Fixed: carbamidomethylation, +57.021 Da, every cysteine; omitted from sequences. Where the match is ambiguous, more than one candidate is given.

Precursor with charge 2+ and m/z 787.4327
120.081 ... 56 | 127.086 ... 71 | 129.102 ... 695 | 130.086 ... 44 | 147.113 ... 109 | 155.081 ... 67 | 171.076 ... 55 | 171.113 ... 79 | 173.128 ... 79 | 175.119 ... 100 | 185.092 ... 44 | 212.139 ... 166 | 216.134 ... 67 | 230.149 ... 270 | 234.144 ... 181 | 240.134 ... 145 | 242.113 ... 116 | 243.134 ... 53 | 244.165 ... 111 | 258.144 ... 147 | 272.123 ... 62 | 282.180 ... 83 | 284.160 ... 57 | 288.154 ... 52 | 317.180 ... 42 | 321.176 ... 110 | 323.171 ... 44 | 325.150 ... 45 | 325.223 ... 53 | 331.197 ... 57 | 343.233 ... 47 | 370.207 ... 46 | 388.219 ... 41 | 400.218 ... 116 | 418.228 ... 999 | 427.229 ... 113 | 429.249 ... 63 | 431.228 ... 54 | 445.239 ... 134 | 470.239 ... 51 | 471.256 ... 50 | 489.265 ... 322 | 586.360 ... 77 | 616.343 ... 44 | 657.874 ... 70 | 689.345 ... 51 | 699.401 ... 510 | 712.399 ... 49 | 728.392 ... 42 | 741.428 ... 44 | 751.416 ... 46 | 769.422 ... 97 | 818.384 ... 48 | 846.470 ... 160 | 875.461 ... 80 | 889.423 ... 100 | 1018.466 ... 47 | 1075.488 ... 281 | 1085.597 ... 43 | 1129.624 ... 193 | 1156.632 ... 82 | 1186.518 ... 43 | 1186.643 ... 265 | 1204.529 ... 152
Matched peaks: 120.08 [imm. F] | 127.09 [int GP-CO] | 129.10 [y1-H2O] | 130.09 [y1-NH3] | 147.11 [y1] | 155.08 [int GP] | 185.09 [int PS] | 212.14 [int TK-H2O] | 216.13 [y2-H2O] | 230.15 [int TK] | 234.14 [y2] | 242.11 [b3-H2O] | 272.12 [int PSS] | 282.18 [int PLA] | 284.16 [int PSV] | 317.18 [int STK] | 321.18 [y3] | 370.21 [b4-H2O] | 388.22 [b4] | 400.22 [y4-H2O] | 418.23 [y4] | 427.23 [b5-H2O] | 429.25 [int FPLA] | 431.23 [int PSVF] | 445.24 [b5] | 471.26 [y5-H2O] | 489.27 [y5] | 657.87 [y13++] | 699.40 [y7] | 728.39 [b8] | 846.47 [y8] | 875.46 [b9] | 1085.60 [b11] | 1129.62 [y11] | 1156.63 [b12] | 1186.64 [y12]
Candidates:
1. ASTKGPSVFPLAPSSK, probability 99%
PTMs: none; Chemical formula: C71H116N18O22; Precursor error: -0.2 ppm; Share of listed intensity explained: 72%; Bond coverage: 10 of 15

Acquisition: The sample originates from Homo sapiens. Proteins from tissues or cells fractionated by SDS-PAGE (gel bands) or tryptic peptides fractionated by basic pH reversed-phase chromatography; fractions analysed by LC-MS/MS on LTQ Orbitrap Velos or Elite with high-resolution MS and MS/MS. Sample conditions: clinical group: histologically normal; time: adult; material: gallbladder; extract: basic reversed-phase peptide fractionation; method: basic reversed-phase fractionation, LTQ Orbitrap Elite; fraction: 16. Precursors were fragmented using HCD.